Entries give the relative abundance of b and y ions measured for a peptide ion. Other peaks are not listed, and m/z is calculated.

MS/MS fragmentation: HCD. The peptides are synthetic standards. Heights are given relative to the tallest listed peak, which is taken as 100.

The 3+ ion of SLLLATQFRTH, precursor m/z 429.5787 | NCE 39
129.066	3	y2^2
156.077	92	y1
201.123	100	b2
257.124	28	y2
314.207	10	b3
344.680	8	y5^2
395.204	31	y6^2
413.226	26	y3
430.722	11	y7^2
487.264	3	y8^2
560.294	100	y4
688.353	71	y5
789.400	74	y6
860.437	97	y7
973.521	15	y8

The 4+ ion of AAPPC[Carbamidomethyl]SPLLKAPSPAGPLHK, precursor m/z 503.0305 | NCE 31
143.081	13	b2
147.113	25	y1
240.134	62	b3
247.658	13	y4^2
276.169	20	y5^2
284.172	28	y2
337.187	12	b4
360.214	97	y7^2
397.256	5	y3
403.730	8	y8^2
452.256	23	y9^2
475.957	39	y14^3
487.775	15	y10^2
494.309	28	y4
497.218	24	b5
518.286	7	b10^2
551.330	100	y5
551.822	20	y11^2
553.805	36	b11^2
558.312	5	y16^3
584.250	38	b6
590.663	41	y17^3
602.331	4	b12^2
608.364	27	y12^2
622.367	62	y6
623.013	15	y18^3
645.847	56	b13^2
664.906	17	y13^2
713.432	55	y14^2
719.420	58	y7
756.948	12	y15^2
794.387	6	b8
806.452	10	y8
836.964	7	y16^2
885.490	7	y17^2
903.505	41	y9
907.471	12	b9
974.542	17	y10
1102.637	4	y11

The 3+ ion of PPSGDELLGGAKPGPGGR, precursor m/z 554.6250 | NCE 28
175.119	16	y1
195.113	5	b2
270.648	17	y6^2
334.696	4	y7^2
427.236	6	y10^2
443.236	6	y5
540.289	100	y6
687.357	16	b15^2
690.865	10	y15^2
734.381	21	y16^2
782.908	40	y17^2
809.404	10	b8
853.464	8	y10
923.447	11	b10
994.484	28	b11

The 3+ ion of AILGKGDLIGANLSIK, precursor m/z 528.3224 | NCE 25
147.113	4	y1
185.128	26	b2
260.197	2	y2
298.213	3	b3
323.200	1	y6^2
328.192	2	b7^2
347.229	4	y3
351.711	6	y7^2
384.734	7	b8^2
408.253	9	y8^2
441.276	3	b9^2
460.313	2	y4
469.787	1	b10^2
522.308	2	y10^2
574.356	10	y5
614.867	3	y12^2
643.377	16	y13^2
645.393	9	y6
655.377	8	b7
699.919	90	y14^2
702.414	100	y7
718.927	1	b15^2
768.461	66	b8
815.499	6	y8
881.545	5	b9
928.583	1	y9
938.567	1	b10
1100.631	2	y11

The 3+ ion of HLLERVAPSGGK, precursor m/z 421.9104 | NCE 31
147.113	100	y1
204.134	38	y2
251.150	66	b2
261.156	32	y3
325.193	20	b5^2
410.245	36	b7^2
445.241	40	y5
450.749	6	y9^2
493.277	8	b4
507.291	79	y10^2
516.278	9	y6
530.799	10	b10^2
559.309	26	b11^2
563.833	95	y11^2
819.484	19	b7

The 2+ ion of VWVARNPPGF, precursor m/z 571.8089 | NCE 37
166.086	13	y1
286.155	37	b2
320.160	17	y3
363.706	2	b6^2
385.223	2	b3
417.213	38	y4
522.275	1	y9^2
531.256	3	y5
612.362	11	b5
687.357	9	y6
726.405	27	b6
758.394	46	y7
823.457	2	b7
857.463	100	y8
977.532	3	b9
1043.542	13	y9

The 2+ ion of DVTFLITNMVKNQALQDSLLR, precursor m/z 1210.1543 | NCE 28
175.119	37	y1
463.219	44	b4
488.319	100	y4
576.303	81	b5
603.346	19	y5
689.387	28	b6
731.405	18	y6
790.435	22	b7
844.489	22	y7
865.965	21	y15^2
922.507	18	y16^2
979.049	15	y17^2
1035.518	33	b9
1043.584	22	y9
1052.583	15	y18^2
1103.107	26	y19^2
1134.586	19	b10
1152.641	19	y20^2
1157.627	71	y10
1285.722	72	y11
1384.791	43	y12
1515.831	13	y13
1629.874	27	y14
1730.922	41	y15
1844.006	21	y16

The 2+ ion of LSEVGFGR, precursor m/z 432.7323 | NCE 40
175.119	100	y1
201.123	36	b2
232.140	16	y2
379.209	7	y3
436.230	62	y4
535.299	56	y5
664.341	37	y6
751.373	62	y7

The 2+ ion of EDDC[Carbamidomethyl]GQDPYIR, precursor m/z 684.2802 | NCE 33
175.119	16	y1
245.077	3	b2
288.203	6	y2
360.104	3	b3
451.266	4	y3
504.732	2	y8^2
520.134	1	b4
548.319	100	y4
562.245	1	y9^2
577.156	1	b5
663.346	18	y5
705.214	1	b6
791.405	8	y6
820.241	1	b7
848.426	30	y7
1008.457	7	y8
1080.357	1	b9
1123.484	6	y9
1238.511	1	y10

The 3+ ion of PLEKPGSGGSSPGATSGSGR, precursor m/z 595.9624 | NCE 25
211.144	7	b2
282.640	2	y6^2
340.187	4	b3
376.194	8	y4
395.196	100	y9^2
438.712	14	y10^2
455.735	5	b10^2
463.226	14	y5
468.282	3	b4
499.251	36	b11^2
547.777	2	b12^2
564.274	23	y6
576.288	6	b13^2
611.807	11	b14^2
635.311	7	y7
659.803	9	y16^2
662.331	6	b15^2
692.332	19	y8
705.847	3	b16^2
723.850	3	y17^2
788.372	17	y18^2
789.385	48	y9
844.914	8	y19^2
876.417	2	y10
910.463	6	b10
997.495	28	b11
1222.606	2	b14

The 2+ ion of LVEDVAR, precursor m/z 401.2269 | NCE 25
175.119	3	y1
213.160	18	b2
246.156	2	y2
295.151	1	y5^2
342.202	1	b3
344.685	2	y6^2
345.224	10	y3
457.229	1	b4
460.251	13	y4
556.298	1	b5
589.294	100	y5
688.362	18	y6

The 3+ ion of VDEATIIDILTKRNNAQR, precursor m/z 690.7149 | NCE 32
175.119	17	y1
215.103	56	b2
344.145	29	b3
379.704	1	y6^2
415.182	9	b4
443.752	1	y7^2
488.258	4	y4
494.276	4	y8^2
516.230	5	b5
550.818	5	y9^2
602.300	2	y5
607.360	42	y10^2
629.314	2	b6
664.873	40	y11^2
721.415	86	y12^2
777.957	63	y13^2
828.481	100	y14^2
864.000	58	y15^2
928.521	49	y16^2
970.509	2	b9
986.035	50	y17^2
987.544	7	y8
1083.593	2	b10

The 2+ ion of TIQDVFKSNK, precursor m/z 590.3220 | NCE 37
147.113	44	y1
215.139	71	b2
261.156	28	y2
312.179	7	y5^2
343.198	7	b3
348.188	100	y3
361.713	8	y6^2
458.225	12	b4
476.283	68	y4
483.256	20	y8^2
539.798	4	y9^2
557.293	2	b5
623.351	89	y5
722.420	56	y6
837.446	87	y7
965.505	83	y8

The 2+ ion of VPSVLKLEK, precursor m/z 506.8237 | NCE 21
147.113	3	y1
197.128	8	b2
276.155	1	y2
284.160	2	b3
383.229	2	b4
389.239	1	y3
408.763	7	y7^2
433.771	1	b8^2
457.289	100	y8^2
496.313	1	b5
517.334	2	y4
624.408	1	b6
630.419	5	y5
729.487	3	y6
737.492	1	b7
816.519	17	y7
866.535	3	b8
913.572	7	y8